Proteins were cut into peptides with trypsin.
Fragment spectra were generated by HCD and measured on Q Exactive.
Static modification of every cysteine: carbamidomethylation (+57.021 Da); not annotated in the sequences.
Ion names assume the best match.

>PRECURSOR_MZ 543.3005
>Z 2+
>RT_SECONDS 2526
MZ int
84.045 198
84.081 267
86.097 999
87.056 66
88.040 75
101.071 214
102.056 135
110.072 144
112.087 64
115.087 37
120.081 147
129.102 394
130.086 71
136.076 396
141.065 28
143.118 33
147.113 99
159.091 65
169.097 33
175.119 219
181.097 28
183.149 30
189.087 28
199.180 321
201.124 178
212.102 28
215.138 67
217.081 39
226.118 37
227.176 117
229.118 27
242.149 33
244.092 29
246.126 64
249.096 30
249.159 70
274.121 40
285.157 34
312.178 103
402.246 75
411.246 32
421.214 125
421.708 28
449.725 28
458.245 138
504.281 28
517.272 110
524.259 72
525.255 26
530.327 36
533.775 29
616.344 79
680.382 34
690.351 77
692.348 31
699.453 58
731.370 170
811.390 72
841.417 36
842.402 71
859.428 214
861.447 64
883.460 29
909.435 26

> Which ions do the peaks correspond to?
86.10	L/I immonium
199.18	a2+
175.12	y1+
101.07	Q immonium
859.43	y7+
84.05	Q-NH3 immonium
731.37	y6+
421.21	y7-H2O++
227.18	b2+
517.27	y4+
616.34	y5+
88.04	D immonium
402.25	y3+
842.40	y7-NH3+
87.06	N immonium
112.09	R-NH3 immonium
841.42	y7-H2O+
421.71	y7-NH3++

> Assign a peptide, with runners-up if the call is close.
LLQDVDINR
Assignment confidence: 0.99
Other candidates: nothing close

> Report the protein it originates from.
Neurobeachin (NBEA, Q8NFP9, Homo sapiens), residues 1537 to 1545; the same sequence is also encoded elsewhere (other genes: 1).

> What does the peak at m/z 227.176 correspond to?
mz=227.176; ion=b2+; description=the first 2 residues (LL), charge 1+